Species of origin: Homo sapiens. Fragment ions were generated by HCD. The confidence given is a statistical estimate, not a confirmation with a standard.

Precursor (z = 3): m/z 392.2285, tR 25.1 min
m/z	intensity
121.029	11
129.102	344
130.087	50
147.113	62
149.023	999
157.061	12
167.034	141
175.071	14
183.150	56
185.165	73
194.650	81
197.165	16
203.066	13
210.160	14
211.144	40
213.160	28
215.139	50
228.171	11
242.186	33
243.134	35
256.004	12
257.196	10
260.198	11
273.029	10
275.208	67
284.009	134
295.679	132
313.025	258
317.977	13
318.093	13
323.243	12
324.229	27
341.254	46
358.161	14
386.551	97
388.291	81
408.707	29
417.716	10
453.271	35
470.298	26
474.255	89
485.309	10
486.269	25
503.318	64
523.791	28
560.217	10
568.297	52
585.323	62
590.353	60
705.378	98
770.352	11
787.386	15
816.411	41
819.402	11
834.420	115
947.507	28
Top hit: KVLEDSDLKK
Chance of being right: 0.99
Modifications: none
Molecular formula: C51H91N13O18
Theoretical neutral mass: 1173.6605 Da
Share of listed intensity explained: 49%
Backbone bonds with an ion: 9 of 9
Protein match: Endoplasmic reticulum chaperone BiP (HSPA5, P11021)
Residues: 344-353
Protein's organism: Homo sapiens
Neutral mass: 1173.664 Da
Order not shown by the fragments: none
Fragment annotation:
147.113,y1
275.208,y2
388.291,y3
194.650,y3²⁺
503.318,y4
590.353,y5
295.679,y5²⁺
705.378,y6
834.420,y7
417.716,y7²⁺
947.507,y8
474.255,y8²⁺
523.791,y9²⁺
228.171,b2
341.254,b3
470.298,b4
585.323,b5
787.386,b7
129.102,y1-H2O
130.087,y1-NH3
257.196,y2-H2O
485.309,y4-H2O
816.411,y7-H2O
408.707,y7-H2O²⁺
210.160,b2-H2O
211.144,b2-NH3
323.243,b3-H2O
324.229,b3-NH3
453.271,b4-NH3
568.297,b5-NH3
770.352,b7-NH3
386.551,precursor-NH3³⁺
318.093,int DSD
358.161,int LED